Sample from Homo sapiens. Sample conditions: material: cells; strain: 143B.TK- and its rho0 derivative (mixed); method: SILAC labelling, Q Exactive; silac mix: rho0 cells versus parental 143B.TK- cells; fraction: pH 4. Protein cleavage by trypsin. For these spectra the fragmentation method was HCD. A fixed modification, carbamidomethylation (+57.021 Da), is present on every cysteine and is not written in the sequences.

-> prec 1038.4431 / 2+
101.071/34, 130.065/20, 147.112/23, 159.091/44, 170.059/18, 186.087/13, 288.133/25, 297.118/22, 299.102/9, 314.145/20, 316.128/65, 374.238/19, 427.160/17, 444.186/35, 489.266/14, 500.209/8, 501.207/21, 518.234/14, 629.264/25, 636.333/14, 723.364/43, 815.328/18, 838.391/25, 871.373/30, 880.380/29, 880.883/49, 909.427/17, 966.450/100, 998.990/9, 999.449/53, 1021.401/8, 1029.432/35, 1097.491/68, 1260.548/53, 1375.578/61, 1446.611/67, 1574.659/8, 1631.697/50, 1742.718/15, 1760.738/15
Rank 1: WEQGQADYMGADSFDNIK as its M+1 isotope (0.90)
Formula: C90H127N23O32S
Explained intensity: 85%
Cleavages seen: 15 of 17
Explained peaks: Q immonium at 101.07, y1 at 147.11, W immonium at 159.09, int QG at 186.09, a2 at 288.13, int QGQ at 314.15, b2 at 316.13, y3 at 374.24, b3-17 at 427.16, b3 at 444.19, y4 at 489.27, b4 at 501.21, b5 at 629.26, y5 at 636.33, y6 at 723.36, b7 at 815.33, y7 at 838.39, y16-18^2 at 871.37, y16^2 at 880.38, y16^2 M+1 at 880.88, y8 at 909.43, y9 at 966.45, precursor-17^2 at 1029.43, y10 at 1097.49, y11 at 1260.55, y12 at 1375.58, y13 at 1446.61, y14 at 1574.66, y15 at 1631.70, y16-17 at 1742.72